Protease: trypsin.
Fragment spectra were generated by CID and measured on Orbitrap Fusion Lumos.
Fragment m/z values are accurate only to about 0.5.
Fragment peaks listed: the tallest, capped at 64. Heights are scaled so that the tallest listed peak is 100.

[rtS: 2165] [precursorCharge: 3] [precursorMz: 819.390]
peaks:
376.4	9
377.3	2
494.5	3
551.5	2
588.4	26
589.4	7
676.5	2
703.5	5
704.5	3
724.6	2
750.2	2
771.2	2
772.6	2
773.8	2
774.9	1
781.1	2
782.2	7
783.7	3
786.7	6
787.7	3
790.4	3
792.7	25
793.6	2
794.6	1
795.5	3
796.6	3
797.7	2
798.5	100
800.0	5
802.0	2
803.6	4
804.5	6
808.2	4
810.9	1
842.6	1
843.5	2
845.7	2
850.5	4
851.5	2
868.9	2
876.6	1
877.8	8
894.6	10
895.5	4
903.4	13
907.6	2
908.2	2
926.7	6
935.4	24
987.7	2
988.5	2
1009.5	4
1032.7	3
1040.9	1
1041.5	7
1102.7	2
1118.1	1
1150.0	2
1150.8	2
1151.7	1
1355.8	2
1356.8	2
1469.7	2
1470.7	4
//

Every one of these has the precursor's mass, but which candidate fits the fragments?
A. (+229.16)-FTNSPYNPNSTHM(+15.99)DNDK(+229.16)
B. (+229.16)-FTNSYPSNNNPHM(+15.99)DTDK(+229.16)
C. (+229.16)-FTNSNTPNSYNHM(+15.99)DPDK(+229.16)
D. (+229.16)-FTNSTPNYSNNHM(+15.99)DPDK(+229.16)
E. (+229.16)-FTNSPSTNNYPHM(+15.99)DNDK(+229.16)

(+229.16)-FTNSNTPNSYNHM(+15.99)DPDK(+229.16), choice C.

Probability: 99%
Peak identities:
mz,ion
376.4,y1
377.3,b1
494.5,y6(2+)
588.4,y3
589.4,y3 M+1
703.5,y4
704.5,y4 M+1
724.6,y10-H2O(2+)
782.2,y11(2+)
850.5,y5
851.5,y5 M+1
894.6,b6
895.5,b6 M+1
935.4,b14(2+)
1355.8,b10